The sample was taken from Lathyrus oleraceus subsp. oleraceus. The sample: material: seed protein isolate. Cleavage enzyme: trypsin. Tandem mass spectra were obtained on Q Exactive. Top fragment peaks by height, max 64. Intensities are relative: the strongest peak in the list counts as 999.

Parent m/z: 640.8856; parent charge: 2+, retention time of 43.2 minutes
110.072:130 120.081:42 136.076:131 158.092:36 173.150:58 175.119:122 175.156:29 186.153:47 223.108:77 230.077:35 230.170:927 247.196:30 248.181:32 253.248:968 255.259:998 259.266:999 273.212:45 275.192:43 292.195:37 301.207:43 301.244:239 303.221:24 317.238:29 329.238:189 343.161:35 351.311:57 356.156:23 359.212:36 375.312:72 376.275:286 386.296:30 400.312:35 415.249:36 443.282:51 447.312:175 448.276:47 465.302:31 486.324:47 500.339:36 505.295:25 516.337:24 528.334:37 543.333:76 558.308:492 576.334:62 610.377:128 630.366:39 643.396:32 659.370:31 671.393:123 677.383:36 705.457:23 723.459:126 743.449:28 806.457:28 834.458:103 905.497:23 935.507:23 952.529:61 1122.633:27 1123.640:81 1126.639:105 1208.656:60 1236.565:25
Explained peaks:
- 376.275: y1
- 447.312: y2
- 610.377: y3
- 723.459: y4
- 952.529: y6
- 329.238: b1
- 443.282: b2
- 558.308: b3
- 671.393: b4
- 834.458: b5
- 905.497: b6
- 935.507: y6-17
- 301.244: a1
- 643.396: a4
- 806.457: a5
- 343.161: internal NDI
- 136.076: Imm-Y
- 230.170: tag ion
Rank 1: (+229.16)-VNDIYAK(+229.16)
Estimated confidence: 0.99
PTMs: a TMT 6/10/11-plex tag on the N-terminus and a TMT 6/10/11-plex tag on K7; Chemical formula: C53[13C]8H99N11[15N]2O16; Theoretical neutral mass: 1279.7542 Da; Precursor error: +1.9 ppm; Matched intensity: 39%; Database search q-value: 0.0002; Taxon: Pisum sativum; Observed mass: 1279.757 Da; Residues whose order the peaks leave open: none